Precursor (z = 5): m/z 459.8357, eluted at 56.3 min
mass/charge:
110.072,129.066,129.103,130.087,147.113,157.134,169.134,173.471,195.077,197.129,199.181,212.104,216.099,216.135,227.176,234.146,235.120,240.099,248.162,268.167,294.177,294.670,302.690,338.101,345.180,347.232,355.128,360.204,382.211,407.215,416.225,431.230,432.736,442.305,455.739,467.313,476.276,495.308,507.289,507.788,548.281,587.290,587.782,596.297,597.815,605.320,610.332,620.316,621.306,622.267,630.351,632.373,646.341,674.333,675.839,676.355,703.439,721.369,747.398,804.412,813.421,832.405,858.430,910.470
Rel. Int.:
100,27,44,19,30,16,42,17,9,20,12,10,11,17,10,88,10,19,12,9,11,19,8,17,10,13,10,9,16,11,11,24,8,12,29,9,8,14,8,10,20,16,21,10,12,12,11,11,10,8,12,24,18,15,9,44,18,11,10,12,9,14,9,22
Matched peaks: imm(H) 110.072, y1-18 129.103, y1-17 130.087, y1 147.113, b2-18 240.099, y2 248.162, internal PVA 268.167, y3-18 345.180, b3-18 355.128, internal PVAN 382.211, y7^2 407.215, y12^3 431.230, y8^2 455.739, y4 476.276, internal QRPL 495.308, y10^2 548.281, y11^2 597.815, y5 605.320, y12^2 646.341, y6 676.355, y7 813.421, y8 910.470
Peptide: EQDQRPLHPVANPHAEIS[Formyl]TK
Assignment confidence: highly likely, 85%
Next best: something unlisted - less likely, 15%
Modified residues: formylation on S18 | Share of listed intensity explained: 43% | Cleavages seen: 10 of 19 | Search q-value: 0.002 | Protein: Cell growth-regulating nucleolar protein (LYAR, Q9NX58) | Organism: Homo sapiens | Neutral mass: 2294.142 Da | Residues whose order the peaks leave open: E1-H8, A11-N12, I17-S18

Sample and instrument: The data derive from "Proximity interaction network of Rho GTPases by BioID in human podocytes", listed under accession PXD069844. Sample source (organism): Homo sapiens. Digestion was done with trypsin. Source instrument: Orbitrap Fusion.